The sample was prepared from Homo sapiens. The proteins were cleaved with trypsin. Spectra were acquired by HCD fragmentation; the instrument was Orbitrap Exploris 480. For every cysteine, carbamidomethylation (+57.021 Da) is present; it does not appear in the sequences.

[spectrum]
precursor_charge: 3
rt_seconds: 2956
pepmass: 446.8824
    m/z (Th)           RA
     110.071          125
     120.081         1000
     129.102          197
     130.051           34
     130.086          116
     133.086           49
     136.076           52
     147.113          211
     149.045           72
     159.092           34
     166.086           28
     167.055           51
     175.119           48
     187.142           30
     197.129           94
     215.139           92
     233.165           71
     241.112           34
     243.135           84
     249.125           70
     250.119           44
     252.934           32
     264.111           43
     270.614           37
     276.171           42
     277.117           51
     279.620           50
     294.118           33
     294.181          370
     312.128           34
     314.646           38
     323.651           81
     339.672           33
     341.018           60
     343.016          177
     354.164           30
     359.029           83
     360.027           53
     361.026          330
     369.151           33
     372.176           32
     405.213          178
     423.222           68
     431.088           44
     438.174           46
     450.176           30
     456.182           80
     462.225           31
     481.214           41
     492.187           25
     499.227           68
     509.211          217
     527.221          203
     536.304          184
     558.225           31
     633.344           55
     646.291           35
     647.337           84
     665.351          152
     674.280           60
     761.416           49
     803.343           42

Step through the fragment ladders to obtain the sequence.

From precursor m/z 446.8824 and charge 3+, the neutral mass comes to 1337.625 Da.

y series, C-terminal end first, starting from the mass of water plus a proton (19.018):
y1 147.113: +128.095 = K
y2 294.181: +147.068 = F
y3 423.222: +129.041 = E
y4 536.304: +113.082 = L/I
y5 665.351: +129.047 = E
Final y -> MH+: 673.28 = residues not identified by this step

b ions read from the N-terminal end; the starting point is a proton (1.007):
b(n) 312.128: +311.121 = residues not identified by this step
b(n) 369.151: +57.023 = G
b(n) 456.182: +87.031 = S
b(n) 527.221: +71.039 = A
b(n) 674.280: +147.059 = F
b(n) 803.343: +129.063 = E

What the steps support is {311.121}GSAFELEFK; they leave the rest open. L stands for leucine or isoleucine, which have the same mass.

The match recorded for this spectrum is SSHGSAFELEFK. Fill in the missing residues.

SSH accounts for the 311.121 gap (calc. 311.123).
Its calculated mass is 1337.625 Da, and the precursor gives 1337.625.

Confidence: firm, 99%
Matched peaks:
* 110.07 = imm. H
* 120.08 = imm. F
* 129.10 = y1-H2O
* 130.09 = y1-NH3
* 147.11 = y1
* 215.14 = EL-CO internal
* 243.14 = EL internal
* 249.13 = FE-CO internal
* 264.11 = b6 2+
* 276.17 = y2-H2O
* 277.12 = FE internal
* 294.12 = b3-H2O
* 294.18 = y2
* 312.13 = b3
* 354.16 = ELE-H2O internal
* 369.15 = b4
* 372.18 = ELE internal
* 405.21 = y3-H2O
* 423.22 = y3
* 438.17 = b5-H2O
* 456.18 = b5
* 499.23 = a6
* 509.21 = b6-H2O
* 527.22 = b6
* 536.30 = y4
* 646.29 = a7
* 647.34 = y5-H2O
* 665.35 = y5
* 674.28 = b7
* 803.34 = b8